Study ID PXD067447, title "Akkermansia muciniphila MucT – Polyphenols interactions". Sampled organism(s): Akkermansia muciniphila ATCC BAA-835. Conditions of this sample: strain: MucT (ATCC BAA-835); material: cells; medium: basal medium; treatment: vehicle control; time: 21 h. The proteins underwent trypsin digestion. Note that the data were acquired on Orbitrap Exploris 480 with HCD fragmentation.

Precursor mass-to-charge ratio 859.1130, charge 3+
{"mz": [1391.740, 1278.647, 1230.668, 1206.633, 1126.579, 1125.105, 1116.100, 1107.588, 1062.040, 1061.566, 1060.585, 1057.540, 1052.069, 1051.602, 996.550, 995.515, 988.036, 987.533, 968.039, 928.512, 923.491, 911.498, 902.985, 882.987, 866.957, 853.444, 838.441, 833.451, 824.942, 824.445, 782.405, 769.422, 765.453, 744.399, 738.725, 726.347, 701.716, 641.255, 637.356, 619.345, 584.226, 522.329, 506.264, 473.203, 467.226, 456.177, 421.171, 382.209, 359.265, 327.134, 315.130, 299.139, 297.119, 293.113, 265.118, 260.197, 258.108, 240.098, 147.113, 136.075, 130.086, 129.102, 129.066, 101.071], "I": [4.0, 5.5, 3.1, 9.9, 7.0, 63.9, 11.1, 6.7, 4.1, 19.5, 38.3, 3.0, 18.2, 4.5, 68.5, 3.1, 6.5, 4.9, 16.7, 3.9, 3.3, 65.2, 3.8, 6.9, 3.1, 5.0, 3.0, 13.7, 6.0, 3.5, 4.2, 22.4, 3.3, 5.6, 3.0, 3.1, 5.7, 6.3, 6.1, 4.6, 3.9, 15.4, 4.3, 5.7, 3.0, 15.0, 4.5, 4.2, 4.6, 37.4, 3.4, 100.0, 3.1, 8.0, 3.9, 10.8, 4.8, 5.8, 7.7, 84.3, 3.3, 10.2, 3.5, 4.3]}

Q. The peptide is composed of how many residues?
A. 21 residues long.

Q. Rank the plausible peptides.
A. {"YYEQGIGVQPNRELYKDYVLK": "confident"}

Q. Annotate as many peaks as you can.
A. a2 = 299.139; immonium Y = 136.075; y17++ = 996.550; y15++ = 911.498; y19++ = 1125.105; y18++ = 1060.585; b2 = 327.134; y12++ = 769.422; y18-NH3++ = 1052.069; y16++ = 968.039; y4 = 522.329; b3 = 456.177; y13++ = 833.451; y19-H2O++ = 1116.100; y2 = 260.197; y1-H2O = 129.102; y20++ = 1206.633; internal YE = 293.113; y1 = 147.113; y14++ = 882.987; y17-NH3++ = 988.036; b5 = 641.255; y5 = 637.356; y13-NH3++ = 824.942; internal EQ-H2O = 240.098; p-NH3+++ = 853.444; internal EQ = 258.108; y3 = 359.265; y5-H2O = 619.345; internal YEQ = 421.171; internal KDYV = 506.264; immonium Q = 101.071; internal GVQP = 382.209; y7 = 928.512; internal YE-CO = 265.118; y15-NH3++ = 902.985; y13-H2O++ = 824.445; internal EQG = 315.130; y6 = 765.453; y1-NH3 = 130.086; internal EQG-H2O = 297.119

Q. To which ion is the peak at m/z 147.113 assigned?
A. Ion y1 is the peak at m/z 147.113: the last residue (K), charge 1+.